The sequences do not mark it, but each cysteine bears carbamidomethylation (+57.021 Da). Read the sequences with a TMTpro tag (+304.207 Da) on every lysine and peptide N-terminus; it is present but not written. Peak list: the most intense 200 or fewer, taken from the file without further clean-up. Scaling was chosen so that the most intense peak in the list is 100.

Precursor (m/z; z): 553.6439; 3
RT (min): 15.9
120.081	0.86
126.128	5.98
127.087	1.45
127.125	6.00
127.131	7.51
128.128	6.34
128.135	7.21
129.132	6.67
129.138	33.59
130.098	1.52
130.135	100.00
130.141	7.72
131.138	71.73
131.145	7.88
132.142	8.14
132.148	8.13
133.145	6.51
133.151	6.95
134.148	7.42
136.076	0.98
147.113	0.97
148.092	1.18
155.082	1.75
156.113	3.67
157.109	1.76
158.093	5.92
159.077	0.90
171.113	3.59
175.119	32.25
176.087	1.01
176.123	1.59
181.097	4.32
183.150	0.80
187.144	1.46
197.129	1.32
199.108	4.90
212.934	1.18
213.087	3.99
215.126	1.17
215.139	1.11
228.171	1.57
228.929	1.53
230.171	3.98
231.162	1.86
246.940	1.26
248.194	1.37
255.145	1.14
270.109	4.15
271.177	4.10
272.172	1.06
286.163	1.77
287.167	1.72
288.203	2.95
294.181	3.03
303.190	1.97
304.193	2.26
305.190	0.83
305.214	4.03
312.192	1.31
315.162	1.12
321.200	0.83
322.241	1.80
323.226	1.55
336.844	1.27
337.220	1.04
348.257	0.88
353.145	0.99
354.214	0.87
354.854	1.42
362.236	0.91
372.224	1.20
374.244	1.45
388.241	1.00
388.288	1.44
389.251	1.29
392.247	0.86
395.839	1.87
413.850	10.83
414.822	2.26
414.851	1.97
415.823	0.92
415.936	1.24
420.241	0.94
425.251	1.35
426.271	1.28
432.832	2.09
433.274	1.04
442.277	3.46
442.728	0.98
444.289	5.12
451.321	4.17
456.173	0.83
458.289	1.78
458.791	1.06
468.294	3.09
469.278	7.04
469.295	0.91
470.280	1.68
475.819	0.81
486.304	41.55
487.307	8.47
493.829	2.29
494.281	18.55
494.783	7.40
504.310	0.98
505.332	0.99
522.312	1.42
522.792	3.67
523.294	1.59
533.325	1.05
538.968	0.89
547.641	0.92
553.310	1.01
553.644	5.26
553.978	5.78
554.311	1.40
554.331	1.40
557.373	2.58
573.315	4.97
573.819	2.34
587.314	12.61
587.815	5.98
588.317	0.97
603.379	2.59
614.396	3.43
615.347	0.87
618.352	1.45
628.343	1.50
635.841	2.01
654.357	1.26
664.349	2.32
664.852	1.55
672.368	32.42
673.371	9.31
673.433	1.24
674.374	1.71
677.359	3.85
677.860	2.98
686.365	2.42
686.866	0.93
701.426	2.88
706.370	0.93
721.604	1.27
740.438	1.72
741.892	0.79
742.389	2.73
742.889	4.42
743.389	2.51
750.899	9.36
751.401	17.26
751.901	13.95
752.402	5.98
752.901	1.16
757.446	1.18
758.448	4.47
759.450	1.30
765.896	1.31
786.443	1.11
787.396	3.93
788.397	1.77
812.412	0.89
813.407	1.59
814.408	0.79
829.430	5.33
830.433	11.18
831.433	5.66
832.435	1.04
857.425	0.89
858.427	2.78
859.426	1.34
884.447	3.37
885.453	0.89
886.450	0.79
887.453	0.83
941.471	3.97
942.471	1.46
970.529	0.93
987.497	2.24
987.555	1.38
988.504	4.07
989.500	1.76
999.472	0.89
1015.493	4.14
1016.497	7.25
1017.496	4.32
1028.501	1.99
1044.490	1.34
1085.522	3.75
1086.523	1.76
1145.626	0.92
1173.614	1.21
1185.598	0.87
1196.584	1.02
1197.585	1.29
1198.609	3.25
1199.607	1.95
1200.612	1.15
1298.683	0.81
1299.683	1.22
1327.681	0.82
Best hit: RLGSGPDGEPTIR 99%
Mods: only the fixed ones; Theoretical neutral mass: 1657.9072 Da; Share of listed intensity explained: 71%; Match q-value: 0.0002; Species: Rattus norvegicus; Neutral mass: 1657.910 Da; Order not shown by the fragments: none
Labelled peaks:
mz,ion
130.135,reporter
131.138,reporter
486.304,y4
129.138,reporter
672.368,y6
175.119,y1
494.281,b7++
587.314,b9++
673.371,y6 M+1
487.307,y4 M+1
132.142,reporter
132.148,reporter
131.145,reporter
130.141,reporter
127.131,reporter
134.148,reporter
494.783,b7++ M+1
128.135,reporter
469.278,y4-NH3
133.151,reporter
129.132,reporter
133.145,reporter
128.128,reporter
127.125,reporter
587.815,b9++ M+1
126.128,reporter
158.093,y1-NH3
553.978,precursor+++ M+1
553.644,precursor+++
199.108,internal PT
758.448,b5-NH3
181.097,internal PT-H2O
270.109,internal GPD
271.177,y2-NH3
305.214,whole tag
213.087,internal PD
941.471,y9
787.396,y7
677.359,b11-H2O++
1085.522,y11
522.792,b8++
171.113,internal LG
614.396,b3-NH3
884.447,y8
1198.609,y12
468.294,y4-H2O
294.181,internal PTI-H2O
677.860,b11-H2O++ M+1
288.203,y2
701.426,b4-NH3
557.373,b2-NH3
686.365,b11++
635.841,b10++
1028.501,y10
1199.607,y12 M+1
231.162,b1++
788.397,y7 M+1
1086.523,y11 M+1
157.109,y1-H2O
155.082,internal GP
674.374,y6 M+2
470.280,y4-NH3 M+1
523.294,b8++ M+1
176.123,y1 M+1
942.471,y9 M+1
187.144,internal TI-CO
127.087,internal GP-CO
554.311,precursor+++ M+2
987.555,b7
197.129,internal TI-H2O
312.192,internal PTI
759.450,b5-NH3 M+1
389.251,y3
654.357,y6-H2O
1173.614,b9
372.224,y3-NH3
1200.612,y12 M+2
215.139,internal TI
388.241,b5++
442.728,y8++
588.317,b9++ M+2
686.866,b11++ M+1
970.529,b7-NH3
547.641,precursor-H2O+++
1145.626,a9
469.295,y4-H2O M+1
885.453,y8 M+1
615.347,y5
887.453,y8 M+3
886.450,y8 M+2

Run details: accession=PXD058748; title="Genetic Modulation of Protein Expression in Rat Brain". This one is from Rattus norvegicus. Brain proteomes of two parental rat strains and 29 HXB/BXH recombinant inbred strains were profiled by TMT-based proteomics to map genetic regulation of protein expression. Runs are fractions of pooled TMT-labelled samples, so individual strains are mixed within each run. Experimental condition: material: whole brain. Digestion was done with trypsin. Fragmentation was carried out by HCD, with Orbitrap Fusion as the instrument.